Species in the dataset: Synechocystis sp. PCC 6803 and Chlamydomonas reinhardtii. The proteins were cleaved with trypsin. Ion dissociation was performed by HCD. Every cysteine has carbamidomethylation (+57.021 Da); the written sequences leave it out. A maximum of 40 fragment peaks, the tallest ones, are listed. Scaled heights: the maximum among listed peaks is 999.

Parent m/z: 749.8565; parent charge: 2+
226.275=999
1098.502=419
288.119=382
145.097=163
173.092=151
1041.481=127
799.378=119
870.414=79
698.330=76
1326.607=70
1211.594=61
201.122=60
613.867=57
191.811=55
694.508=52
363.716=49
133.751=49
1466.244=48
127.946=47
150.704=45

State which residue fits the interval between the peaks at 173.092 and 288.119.
Gap: 115.027 | Match: aspartate (D) | Residue mass: 115.027

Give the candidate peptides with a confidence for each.
TADLGGNATTSDFTK - high

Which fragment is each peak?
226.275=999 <?>
1098.502=419 <y11>
288.119=382 <b3>
145.097=163 <a2>
173.092=151 <b2>
1041.481=127 <y10>
799.378=119 <y7>
870.414=79 <y8>
698.330=76 <y6>
1326.607=70 <y13>
1211.594=61 <y12>
201.122=60 <?>
613.867=57 <?>
191.811=55 <?>
694.508=52 <?>
363.716=49 <?>
133.751=49 <?>
1466.244=48 <?>
127.946=47 <?>
150.704=45 <?>

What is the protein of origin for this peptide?
Isopropylmalate dehydrogenase-like domain-containing protein (CHLRE_02g143250v5, A0A2K3E3Z0, Chlamydomonas reinhardtii), residues 320 to 334.